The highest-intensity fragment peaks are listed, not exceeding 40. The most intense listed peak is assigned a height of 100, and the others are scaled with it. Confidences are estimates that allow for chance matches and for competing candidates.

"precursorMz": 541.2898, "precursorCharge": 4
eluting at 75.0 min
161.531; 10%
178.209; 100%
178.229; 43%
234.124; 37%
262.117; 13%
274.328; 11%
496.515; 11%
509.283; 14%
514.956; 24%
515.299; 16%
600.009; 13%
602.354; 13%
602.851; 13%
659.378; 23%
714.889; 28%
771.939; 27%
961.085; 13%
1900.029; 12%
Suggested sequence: NFLMNPQNGLK[GG]IRPFMK
Match probability: 75%
Other candidates: NFLMNPQNGLKIRPFMK[GG] (10%)
The peaks do not settle the modification site.
Protein: Ubiquitin-like domain-containing CTD phosphatase 1 (UBLCP1, Q8WVY7)
Protein positions: 257-273
Organism: Homo sapiens
Precursor neutral mass: 2161.130 Da
Annotated peaks, taking the likeliest candidate:
- a2+, 234.124
- y11-NH3++, 714.889
- y12++, 771.939
- y12+++, 514.956
- y10++, 659.378
- y9++ isotope, 602.851
- b2+, 262.117
- y9++, 602.354

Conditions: Source organism: Homo sapiens. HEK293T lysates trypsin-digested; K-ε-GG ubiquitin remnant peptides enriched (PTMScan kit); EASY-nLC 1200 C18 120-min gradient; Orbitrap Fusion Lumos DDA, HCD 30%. Sample details: strain: HEK293T; material: cells; genotype: mysterin RING finger and RZ finger mutant (H4014N/H4509A) overexpression; extract: K-ε-GG ubiquitin remnant peptide enrichment. Enzyme used for proteolysis: trypsin. Instrument and fragmentation method: Orbitrap Fusion Lumos, HCD.